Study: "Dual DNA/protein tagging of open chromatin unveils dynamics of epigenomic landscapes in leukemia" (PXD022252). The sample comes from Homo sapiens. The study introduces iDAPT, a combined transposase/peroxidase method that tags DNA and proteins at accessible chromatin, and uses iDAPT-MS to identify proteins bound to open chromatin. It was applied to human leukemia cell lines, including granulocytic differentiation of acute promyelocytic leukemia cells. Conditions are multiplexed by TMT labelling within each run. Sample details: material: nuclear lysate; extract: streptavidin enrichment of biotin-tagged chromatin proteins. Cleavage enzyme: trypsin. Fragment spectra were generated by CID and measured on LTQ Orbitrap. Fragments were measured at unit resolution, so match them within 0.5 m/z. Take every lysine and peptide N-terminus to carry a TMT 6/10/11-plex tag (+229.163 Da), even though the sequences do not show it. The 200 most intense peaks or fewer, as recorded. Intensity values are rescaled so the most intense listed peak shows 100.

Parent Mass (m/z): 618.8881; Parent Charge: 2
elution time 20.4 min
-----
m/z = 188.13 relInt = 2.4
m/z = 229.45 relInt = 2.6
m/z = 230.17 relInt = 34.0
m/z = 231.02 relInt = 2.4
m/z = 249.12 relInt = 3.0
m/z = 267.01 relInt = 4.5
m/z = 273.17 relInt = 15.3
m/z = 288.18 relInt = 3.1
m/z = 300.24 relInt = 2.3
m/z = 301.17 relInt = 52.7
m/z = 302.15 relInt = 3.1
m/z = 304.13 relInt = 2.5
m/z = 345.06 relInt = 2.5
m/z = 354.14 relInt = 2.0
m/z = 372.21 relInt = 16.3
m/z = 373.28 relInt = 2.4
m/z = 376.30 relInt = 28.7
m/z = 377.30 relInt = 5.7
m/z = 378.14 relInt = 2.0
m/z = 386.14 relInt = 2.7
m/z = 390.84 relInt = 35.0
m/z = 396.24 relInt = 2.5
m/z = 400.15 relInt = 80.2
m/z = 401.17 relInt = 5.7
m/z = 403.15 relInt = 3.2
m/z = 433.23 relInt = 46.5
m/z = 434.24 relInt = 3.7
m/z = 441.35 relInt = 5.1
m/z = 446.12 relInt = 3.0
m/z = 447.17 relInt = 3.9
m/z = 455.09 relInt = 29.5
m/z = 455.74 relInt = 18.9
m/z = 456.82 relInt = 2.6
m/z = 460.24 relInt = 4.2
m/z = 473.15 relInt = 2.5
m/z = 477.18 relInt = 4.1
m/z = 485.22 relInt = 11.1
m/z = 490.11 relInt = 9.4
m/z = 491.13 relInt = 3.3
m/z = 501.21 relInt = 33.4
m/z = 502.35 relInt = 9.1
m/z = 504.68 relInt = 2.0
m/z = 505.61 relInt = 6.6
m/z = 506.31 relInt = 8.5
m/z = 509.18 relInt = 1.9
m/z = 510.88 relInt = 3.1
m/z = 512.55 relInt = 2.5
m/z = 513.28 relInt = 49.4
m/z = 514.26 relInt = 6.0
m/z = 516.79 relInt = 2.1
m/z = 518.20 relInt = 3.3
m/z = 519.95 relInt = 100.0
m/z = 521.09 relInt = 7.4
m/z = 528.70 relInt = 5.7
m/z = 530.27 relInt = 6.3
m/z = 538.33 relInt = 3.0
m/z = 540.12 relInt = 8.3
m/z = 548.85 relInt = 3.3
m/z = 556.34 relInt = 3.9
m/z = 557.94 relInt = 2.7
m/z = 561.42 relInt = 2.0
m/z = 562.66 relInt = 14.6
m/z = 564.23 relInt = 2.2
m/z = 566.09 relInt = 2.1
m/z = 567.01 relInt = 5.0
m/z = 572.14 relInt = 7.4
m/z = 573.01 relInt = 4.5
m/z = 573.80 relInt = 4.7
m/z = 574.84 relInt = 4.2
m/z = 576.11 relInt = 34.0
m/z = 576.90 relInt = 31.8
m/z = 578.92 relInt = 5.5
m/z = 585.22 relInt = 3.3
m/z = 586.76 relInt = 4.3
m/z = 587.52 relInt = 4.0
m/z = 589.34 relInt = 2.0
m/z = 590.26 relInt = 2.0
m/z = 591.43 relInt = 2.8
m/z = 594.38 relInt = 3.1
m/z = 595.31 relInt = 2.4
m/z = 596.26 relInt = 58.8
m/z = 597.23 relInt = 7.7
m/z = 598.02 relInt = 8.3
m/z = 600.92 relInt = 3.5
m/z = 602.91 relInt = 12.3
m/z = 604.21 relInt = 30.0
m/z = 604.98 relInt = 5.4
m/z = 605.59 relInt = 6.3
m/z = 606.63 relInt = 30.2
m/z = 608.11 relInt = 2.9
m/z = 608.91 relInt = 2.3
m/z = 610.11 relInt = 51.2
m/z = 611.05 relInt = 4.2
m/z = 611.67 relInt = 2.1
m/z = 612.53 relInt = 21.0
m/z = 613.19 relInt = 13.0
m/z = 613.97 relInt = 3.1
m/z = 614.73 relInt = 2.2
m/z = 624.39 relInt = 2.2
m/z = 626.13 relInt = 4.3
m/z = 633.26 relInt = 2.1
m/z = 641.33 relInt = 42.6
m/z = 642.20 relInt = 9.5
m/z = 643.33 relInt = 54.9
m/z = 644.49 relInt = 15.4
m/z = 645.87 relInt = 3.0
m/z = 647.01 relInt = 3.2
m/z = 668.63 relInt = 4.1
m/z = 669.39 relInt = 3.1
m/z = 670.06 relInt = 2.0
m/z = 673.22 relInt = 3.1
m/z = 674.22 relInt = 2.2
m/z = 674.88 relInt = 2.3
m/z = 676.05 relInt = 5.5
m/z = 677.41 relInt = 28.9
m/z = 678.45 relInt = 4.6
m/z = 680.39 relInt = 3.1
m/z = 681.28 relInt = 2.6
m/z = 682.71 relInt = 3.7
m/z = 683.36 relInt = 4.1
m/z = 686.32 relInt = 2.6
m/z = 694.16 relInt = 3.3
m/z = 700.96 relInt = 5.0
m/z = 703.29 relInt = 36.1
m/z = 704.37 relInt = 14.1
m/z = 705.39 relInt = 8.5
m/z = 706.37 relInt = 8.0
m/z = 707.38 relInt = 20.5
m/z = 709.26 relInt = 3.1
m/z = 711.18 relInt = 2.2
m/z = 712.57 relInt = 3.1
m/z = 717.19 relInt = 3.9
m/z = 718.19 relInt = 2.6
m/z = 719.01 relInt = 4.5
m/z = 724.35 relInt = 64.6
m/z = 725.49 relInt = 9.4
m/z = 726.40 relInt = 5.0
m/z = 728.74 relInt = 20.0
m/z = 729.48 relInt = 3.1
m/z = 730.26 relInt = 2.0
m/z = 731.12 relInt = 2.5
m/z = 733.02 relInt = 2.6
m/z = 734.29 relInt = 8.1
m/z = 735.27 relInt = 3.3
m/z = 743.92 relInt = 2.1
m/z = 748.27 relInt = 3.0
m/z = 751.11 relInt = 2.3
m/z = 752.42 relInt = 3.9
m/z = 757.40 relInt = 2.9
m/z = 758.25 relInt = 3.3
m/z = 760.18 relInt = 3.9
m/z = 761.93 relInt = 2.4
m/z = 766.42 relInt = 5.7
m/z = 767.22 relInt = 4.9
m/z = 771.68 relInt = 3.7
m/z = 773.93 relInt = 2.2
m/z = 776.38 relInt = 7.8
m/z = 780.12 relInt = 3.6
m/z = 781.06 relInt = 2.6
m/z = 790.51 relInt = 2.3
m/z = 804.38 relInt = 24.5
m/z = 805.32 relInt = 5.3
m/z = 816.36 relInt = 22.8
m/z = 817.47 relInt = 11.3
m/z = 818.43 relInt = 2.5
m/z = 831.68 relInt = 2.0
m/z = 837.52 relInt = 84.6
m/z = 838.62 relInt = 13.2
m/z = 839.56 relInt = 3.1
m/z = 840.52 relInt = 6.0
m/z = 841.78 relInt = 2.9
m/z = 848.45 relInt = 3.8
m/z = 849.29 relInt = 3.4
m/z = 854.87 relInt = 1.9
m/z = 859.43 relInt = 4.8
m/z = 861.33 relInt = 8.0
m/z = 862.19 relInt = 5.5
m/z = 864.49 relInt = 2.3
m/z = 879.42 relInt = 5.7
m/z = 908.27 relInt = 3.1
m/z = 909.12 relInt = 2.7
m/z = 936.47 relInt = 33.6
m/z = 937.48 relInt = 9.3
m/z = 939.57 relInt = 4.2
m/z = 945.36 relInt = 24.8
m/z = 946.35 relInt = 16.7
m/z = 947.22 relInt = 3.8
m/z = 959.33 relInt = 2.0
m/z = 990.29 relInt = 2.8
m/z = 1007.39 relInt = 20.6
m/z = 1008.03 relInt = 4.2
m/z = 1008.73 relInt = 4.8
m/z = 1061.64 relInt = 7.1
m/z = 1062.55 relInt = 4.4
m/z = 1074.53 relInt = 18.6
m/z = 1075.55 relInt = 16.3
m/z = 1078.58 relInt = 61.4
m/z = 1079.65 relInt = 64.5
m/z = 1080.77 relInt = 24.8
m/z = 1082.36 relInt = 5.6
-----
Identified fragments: y5 837.52, b2 400.15, y4 724.35, y3 596.26, b1 301.17, parent-H2O^2 610.11, b3 513.28, y2 433.23, b4 641.33, y6 936.47, y1 376.30, b5 804.38, a2 372.21, a1 273.17, y5+i 838.62, a3 485.22, b4+i 642.20, y4+i 725.49, y6+i 937.48, b6 861.33, y3+i 597.23, b3+i 514.26, b2+i 401.17, y1+i 377.30, b6+i 862.19, b5+i 805.32, y2+i 434.24
Rank 1: AVIQYGK, 99%
Molecular formula: C52[13C]8H99N11[15N]2O14
Monoisotopic mass: 1235.7644 Da
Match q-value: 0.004
Protein match: Peptidyl-prolyl cis-trans isomerase FKBP5 (FKBP5, Q13451)
Position in protein: 287-293
Neutral mass: 1235.762 Da
Order not fixed by the main ion series: none